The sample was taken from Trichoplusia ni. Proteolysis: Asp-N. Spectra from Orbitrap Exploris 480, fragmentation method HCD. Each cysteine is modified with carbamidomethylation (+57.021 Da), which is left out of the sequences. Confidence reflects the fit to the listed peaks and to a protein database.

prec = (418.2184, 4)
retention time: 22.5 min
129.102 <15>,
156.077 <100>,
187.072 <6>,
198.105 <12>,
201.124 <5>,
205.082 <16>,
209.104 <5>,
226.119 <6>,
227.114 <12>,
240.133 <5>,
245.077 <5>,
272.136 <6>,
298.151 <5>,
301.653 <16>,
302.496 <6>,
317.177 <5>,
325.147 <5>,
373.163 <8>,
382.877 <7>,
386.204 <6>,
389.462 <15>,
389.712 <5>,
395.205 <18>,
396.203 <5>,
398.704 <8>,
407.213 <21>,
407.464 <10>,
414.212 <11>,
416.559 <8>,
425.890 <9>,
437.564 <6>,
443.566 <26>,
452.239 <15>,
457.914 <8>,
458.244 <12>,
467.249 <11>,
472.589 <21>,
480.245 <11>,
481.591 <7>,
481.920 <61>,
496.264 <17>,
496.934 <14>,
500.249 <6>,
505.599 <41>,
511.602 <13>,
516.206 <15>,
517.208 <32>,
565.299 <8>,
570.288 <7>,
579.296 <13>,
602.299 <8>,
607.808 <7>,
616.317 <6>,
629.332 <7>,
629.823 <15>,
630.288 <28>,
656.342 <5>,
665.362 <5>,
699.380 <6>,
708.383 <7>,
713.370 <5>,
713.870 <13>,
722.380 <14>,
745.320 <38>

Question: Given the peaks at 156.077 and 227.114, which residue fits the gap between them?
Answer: That is a gap of 71.037, so it matches alanine (A) (residue mass 71.037).

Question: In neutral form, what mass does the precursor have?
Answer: From (m/z − 1.00728) × 4 we get 1668.844 Da.

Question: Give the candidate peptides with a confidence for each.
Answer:
  DRSAYRRAPTTPAAH 0.99

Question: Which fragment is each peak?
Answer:
156.077 y1+
198.105 y4++
209.104 y2-H2O+
227.114 y2+
240.133 internal-PAA
272.136 b2+
298.151 y3+
302.496 b7+++
389.462 y14++++
389.712 y14++++ 13C
395.205 y4+
425.890 b11+++
452.239 y9-H2O++
458.244 b12+++
480.245 b8-NH3++
481.920 b13+++
505.599 b14+++
629.332 b11-H2O++
629.823 b11-NH3++
713.370 b13-H2O++
713.870 b13-NH3++
722.380 b13++